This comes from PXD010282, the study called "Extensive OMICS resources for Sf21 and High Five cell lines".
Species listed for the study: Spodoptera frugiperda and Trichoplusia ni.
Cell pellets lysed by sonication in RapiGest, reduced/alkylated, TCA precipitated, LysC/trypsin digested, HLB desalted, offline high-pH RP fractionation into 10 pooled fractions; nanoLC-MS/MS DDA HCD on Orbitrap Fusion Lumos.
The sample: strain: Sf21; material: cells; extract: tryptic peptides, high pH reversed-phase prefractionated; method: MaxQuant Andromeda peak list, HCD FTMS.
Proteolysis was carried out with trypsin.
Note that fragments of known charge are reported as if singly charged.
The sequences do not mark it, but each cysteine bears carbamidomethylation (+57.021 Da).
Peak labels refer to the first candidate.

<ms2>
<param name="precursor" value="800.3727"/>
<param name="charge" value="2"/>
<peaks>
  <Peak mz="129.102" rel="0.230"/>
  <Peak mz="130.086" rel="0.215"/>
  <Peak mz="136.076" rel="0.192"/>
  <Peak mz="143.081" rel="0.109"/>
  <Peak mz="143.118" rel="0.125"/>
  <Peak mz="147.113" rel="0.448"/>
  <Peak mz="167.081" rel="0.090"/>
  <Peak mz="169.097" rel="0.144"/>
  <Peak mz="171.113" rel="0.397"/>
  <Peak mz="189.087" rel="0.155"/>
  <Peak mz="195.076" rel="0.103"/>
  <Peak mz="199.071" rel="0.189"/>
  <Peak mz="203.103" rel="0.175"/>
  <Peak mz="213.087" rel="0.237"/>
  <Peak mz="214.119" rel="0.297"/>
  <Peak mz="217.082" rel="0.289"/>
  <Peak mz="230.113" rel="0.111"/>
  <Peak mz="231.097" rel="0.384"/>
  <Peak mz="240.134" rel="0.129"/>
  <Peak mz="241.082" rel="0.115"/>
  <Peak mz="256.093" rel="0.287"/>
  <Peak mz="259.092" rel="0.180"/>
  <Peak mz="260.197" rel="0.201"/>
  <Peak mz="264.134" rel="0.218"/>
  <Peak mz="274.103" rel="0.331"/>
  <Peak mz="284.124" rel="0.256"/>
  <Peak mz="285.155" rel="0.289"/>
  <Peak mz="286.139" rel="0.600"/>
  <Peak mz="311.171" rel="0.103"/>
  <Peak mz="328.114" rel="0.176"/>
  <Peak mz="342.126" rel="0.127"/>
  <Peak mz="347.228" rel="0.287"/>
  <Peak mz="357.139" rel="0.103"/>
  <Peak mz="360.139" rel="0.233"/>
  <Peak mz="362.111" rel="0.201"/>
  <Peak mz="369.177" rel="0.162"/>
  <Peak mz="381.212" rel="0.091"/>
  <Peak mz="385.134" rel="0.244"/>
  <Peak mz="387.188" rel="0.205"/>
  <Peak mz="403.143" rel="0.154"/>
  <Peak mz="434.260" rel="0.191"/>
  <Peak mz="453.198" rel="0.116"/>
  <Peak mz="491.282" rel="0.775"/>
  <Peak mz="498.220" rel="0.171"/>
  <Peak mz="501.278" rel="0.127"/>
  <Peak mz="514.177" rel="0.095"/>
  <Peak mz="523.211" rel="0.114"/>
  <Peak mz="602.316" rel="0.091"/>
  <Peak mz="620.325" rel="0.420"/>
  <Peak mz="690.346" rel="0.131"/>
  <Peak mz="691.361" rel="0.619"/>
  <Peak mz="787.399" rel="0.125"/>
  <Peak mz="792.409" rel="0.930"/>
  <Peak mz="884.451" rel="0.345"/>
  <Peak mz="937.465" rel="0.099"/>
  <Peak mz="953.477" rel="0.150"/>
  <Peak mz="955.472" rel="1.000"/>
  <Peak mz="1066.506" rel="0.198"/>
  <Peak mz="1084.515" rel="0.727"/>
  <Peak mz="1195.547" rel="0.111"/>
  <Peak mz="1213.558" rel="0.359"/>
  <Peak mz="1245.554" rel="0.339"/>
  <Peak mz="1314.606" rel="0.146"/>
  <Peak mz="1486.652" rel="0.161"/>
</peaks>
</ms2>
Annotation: 147.113: y1 +K; 260.197: y2 +I; 347.228: y3 +S; 434.260: y4 +S; 491.282: y5 +G; 620.325: y6 +E; 691.361: y7 +A; 792.409: y8 +T; 955.472: y9 +Y; 1084.515: y10 +E; 1213.558: y11 +E; 1314.606: y12 +T; 1486.652: y14 +GD; 171.113: b2 +LG; 286.139: b3 +D; 387.188: b4 +T; 129.102: y1-H2O; 130.086: y1-NH3; 602.316: y6-H2O; 937.465: y9-H2O; 1066.506: y10-H2O; 1195.547: y11-H2O; 369.177: b4-H2O; 498.220: b5-H2O; 143.118: a2; 189.087: internal DT-CO; 199.071: internal DT-H2O; 203.103: internal TE-CO; 213.087: internal TE-H2O; 217.082: internal DT; 231.097: internal TE; 241.082: internal EE-H2O; 256.093: internal GDT-H2O; 259.092: internal EE; 274.103: internal GDT; 360.139: internal TEE; 403.143: internal GDTE; 136.076: Y immonium
Ranked matches:
#1 LGDTEEYTAEGSSIK | 0.99
Modifications: none | Elemental formula: C67H106N16O29 | Theoretical neutral mass: 1598.7312 Da | Precursor mass error: -0.2 ppm | Cleavages seen: 14 of 14 | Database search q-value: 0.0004